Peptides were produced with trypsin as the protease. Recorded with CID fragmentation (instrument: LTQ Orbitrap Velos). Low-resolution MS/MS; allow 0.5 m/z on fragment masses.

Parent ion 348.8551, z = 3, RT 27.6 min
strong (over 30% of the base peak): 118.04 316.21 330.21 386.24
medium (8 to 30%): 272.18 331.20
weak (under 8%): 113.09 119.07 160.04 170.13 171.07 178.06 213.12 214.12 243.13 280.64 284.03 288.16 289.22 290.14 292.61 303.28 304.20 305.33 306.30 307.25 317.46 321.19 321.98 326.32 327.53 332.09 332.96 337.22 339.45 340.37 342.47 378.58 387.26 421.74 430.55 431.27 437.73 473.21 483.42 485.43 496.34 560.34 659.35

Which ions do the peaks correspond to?
  272.18 y2 +PR
  386.24 y3 +N
  437.73 y7²⁺
  431.27 b4
  560.34 b5 +E
  330.21 b6²⁺ +V
  321.19 b6-H2O²⁺

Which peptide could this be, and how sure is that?
VAIM(ox)EVNPR (prob. 99%)

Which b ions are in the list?
b4, b5 and b6.

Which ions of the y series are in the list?
y2, y3 and y7.

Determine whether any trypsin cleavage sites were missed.
No.

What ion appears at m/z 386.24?
The peak at m/z 386.24 comes from y3, that is, the last 3 residues (NPR), charge 1+.